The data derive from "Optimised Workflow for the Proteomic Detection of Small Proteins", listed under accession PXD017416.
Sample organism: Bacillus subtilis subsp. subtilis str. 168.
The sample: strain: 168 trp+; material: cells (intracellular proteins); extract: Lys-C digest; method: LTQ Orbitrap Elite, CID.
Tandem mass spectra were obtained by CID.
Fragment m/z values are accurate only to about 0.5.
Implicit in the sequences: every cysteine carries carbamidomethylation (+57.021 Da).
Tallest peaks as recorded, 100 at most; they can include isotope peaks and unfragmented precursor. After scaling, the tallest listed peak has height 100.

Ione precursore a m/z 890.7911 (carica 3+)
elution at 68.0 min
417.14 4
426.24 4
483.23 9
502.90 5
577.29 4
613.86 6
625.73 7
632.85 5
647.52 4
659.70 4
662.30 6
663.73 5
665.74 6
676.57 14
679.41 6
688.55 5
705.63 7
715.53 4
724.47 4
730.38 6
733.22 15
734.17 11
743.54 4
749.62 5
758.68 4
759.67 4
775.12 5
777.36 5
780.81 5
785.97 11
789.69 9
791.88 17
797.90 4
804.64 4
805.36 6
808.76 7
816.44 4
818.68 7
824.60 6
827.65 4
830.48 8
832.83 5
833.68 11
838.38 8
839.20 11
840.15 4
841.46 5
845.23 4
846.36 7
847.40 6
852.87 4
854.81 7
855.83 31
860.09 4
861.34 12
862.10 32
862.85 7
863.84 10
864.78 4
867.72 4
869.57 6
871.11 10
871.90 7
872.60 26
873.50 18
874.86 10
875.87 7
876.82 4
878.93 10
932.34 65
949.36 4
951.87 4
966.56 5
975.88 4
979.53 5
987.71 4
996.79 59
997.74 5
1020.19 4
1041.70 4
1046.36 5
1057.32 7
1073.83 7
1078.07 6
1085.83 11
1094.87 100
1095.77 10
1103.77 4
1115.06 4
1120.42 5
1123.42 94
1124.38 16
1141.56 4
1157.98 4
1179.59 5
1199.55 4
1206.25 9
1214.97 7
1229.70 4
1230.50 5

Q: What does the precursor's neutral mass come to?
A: The m/z less the proton mass (1.00728), all multiplied by 3, is 2669.351 Da.

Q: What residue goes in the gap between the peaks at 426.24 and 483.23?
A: The two peaks differ by 56.99; this matches glycine (G), residue mass 57.02.

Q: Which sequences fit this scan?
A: [Gln->pyro-Glu]-QADQGPVEGEVILTPIQRWFFEK
Reliability: 99%

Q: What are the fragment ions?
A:
1094.87 → y18++
1123.42 → y19++
932.34 → y15++
996.79 → y16++
791.88 → y20+++
733.22 → y11++
676.57 → y10++
839.20 → y13++
1085.83 → y18-H2O++
871.11 → b17-H2O++
483.23 → b5+
789.69 → y12++
679.41 → b7+
426.24 → b4+

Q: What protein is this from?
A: Surfactin synthase subunit 1 (srfAA, P27206), residues 3115 to 3137; the same sequence is also encoded elsewhere (other genes: 1).

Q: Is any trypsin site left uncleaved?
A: The number of missed sites is 1: after R18.

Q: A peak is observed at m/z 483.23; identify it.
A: mz=483.23; ion=b5+; description=the first 5 residues (QADQG), charge 1+